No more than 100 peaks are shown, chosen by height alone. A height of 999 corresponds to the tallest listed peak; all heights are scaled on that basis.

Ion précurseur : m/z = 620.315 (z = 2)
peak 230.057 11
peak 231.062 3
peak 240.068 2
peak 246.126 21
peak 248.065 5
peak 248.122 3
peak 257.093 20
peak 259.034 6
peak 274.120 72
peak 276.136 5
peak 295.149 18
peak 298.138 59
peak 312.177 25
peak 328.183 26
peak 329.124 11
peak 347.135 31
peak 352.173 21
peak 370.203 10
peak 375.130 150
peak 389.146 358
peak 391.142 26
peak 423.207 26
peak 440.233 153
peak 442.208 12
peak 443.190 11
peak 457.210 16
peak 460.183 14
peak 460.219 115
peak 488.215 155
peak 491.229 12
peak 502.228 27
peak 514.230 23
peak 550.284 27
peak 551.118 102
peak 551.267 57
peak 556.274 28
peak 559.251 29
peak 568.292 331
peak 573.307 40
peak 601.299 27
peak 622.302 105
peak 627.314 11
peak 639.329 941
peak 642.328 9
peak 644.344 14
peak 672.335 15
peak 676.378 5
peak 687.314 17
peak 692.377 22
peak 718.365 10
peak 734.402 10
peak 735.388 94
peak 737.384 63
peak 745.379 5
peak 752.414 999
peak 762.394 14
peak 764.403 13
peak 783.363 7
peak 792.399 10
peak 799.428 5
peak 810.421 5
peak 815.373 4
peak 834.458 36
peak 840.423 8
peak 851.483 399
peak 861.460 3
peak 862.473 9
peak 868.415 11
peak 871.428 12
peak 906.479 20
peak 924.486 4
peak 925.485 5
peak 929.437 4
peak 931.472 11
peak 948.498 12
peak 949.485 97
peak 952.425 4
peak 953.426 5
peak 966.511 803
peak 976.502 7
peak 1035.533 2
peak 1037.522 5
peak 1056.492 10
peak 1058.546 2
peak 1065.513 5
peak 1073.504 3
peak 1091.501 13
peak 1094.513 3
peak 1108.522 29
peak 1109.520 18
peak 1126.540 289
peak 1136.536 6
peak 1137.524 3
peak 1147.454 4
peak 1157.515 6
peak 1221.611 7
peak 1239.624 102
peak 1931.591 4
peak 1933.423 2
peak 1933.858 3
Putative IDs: {"LC(+57.02)DVLAQAGHR": "99%"}
PTMs: carbamidomethylation on C2 | Chemical formula: C51H86N18O16S | Calculated mass: 1238.6190 Da | Intensity explained: 87% | Cleavages seen: 10 of 10 | Protein's organism: Mus musculus | Observed mass: 1238.615 Da | Residues whose order the peaks leave open: none
Marked peaks: y2 at 312.177, y4 at 440.233, y5 at 568.292, y6 at 639.329, y7 at 752.414, y8 at 851.483, y9 at 966.511, y10 at 1126.540, b2 at 274.120, b3 at 389.146, b4 at 488.215, b5 at 601.299, b6 at 672.335, b8 at 871.428, b10 at 1065.513, y2-NH3 at 295.149, y3-NH3 at 352.173, y4-NH3 at 423.207, y5-NH3 at 551.267, y5-NH3++ at 276.136, y6-NH3 at 622.302, y7-NH3 at 735.388, y8-NH3 at 834.458, y9-H2O at 948.498, y9-NH3 at 949.485, y10-H2O at 1108.522, b7-NH3 at 783.363, a2 at 246.126, a4 at 460.219, a5 at 573.307, a6 at 644.344, a10 at 1037.522, precursor at 1239.624, int DVL at 328.183, int C(+57.02)DV at 375.130, y10-H2O iso1 at 1109.520

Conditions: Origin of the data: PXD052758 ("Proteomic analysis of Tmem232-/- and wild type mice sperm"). Sample source (organism): Mus musculus. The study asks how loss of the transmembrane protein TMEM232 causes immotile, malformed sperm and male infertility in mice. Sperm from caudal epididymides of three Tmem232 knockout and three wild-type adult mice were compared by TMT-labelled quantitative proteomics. Sample conditions: material: sperm from caudal epididymis; time: 8 weeks old; multiplexed genotypes: Tmem232 knockout and wild type. The sample was digested using trypsin. Instrument | timsTOF Pro. Note that fragments of known charge are reported as if singly charged.